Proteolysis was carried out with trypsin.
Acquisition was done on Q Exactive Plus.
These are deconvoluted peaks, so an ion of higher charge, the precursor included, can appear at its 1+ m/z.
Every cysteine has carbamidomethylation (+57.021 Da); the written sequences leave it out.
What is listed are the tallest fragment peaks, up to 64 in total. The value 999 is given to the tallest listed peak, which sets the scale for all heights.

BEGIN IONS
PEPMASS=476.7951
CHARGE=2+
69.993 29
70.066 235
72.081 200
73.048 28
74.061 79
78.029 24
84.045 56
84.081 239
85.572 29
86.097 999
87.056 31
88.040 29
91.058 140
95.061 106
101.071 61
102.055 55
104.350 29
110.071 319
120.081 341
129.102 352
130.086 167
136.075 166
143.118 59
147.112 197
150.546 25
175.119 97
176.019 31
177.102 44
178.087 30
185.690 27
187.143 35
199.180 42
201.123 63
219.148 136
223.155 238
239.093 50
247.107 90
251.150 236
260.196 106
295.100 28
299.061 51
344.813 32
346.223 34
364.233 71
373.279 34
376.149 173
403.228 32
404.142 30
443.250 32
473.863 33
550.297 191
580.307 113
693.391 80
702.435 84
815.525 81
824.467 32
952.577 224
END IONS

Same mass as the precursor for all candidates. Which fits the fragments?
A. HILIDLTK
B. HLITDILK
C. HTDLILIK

B - HLITDILK. For the b and y ions, the match counts are 5 for A, 9 for B and 6 for C.

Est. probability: 0.99
Labelled peaks:
Imm-L/I: 86.097
y1-H2O: 129.102
Imm-H: 110.071
Imm-K-NH3: 84.081
a2: 223.155
b2: 251.150
prec: 952.577
y1: 147.112
y1-NH3: 130.086
b5: 580.307
y2: 260.196
y6: 702.435
y7: 815.525
b6: 693.391
Imm-T: 74.061
b3: 364.233
b3-H2O: 346.223
y3: 373.279
internal-LITD: 443.250
Imm-D: 88.040